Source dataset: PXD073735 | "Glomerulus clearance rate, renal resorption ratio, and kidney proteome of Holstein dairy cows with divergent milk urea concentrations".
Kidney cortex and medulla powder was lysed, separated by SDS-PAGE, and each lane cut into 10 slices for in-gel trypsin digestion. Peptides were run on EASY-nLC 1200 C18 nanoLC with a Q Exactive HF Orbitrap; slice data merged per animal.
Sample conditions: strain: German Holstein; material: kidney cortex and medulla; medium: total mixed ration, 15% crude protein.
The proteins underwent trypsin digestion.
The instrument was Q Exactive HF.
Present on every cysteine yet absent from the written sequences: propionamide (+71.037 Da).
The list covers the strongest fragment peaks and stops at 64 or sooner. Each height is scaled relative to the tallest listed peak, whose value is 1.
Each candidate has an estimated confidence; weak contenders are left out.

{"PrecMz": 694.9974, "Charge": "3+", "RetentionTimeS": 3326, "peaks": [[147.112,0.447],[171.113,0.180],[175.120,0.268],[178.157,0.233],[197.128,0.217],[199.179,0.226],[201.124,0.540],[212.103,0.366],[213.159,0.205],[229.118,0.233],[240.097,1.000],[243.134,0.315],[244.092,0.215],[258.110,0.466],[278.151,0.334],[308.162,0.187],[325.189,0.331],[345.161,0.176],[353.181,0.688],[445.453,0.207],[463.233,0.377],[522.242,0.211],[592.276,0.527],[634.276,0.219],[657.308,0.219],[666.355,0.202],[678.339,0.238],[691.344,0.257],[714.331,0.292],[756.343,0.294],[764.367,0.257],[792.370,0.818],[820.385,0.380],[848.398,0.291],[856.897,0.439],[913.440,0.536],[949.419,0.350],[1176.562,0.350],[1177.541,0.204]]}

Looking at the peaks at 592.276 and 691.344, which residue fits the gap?
The gap is 99.068, which matches valine (V), residue mass 99.068.

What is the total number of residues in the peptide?
It has 18 residues.

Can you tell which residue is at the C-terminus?
Lysine, written K.

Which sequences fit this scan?
EQLEGVNHNIEEVEANMK, 99%

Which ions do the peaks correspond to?
240.097 [b2-H2O], 792.370 [y14(2+)], 353.181 [b3-H2O], 201.124 [int. EV-CO], 913.440 [y16(2+)], 592.276 [y5], 258.110 [b2], 147.112 [y1], 856.897 [y15(2+)], 820.385 [y7], 463.233 [y4], 949.419 [y8], 1176.562 [y10], 278.151 [y2], 243.134 [int. LE], 714.331 [y12(2+)], 691.344 [y6], 229.118 [int. EV], 657.308 [y11(2+)]

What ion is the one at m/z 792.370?
The peak at m/z 792.370 is assigned to y14(2+), which represents the last 14 residues (GVNHNIEEVEANMK), charge 2+.

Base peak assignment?
mz=240.097; ion=b2-H2O; description=the first 2 residues (EQ), charge 1+ after loss of water

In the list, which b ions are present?
b2.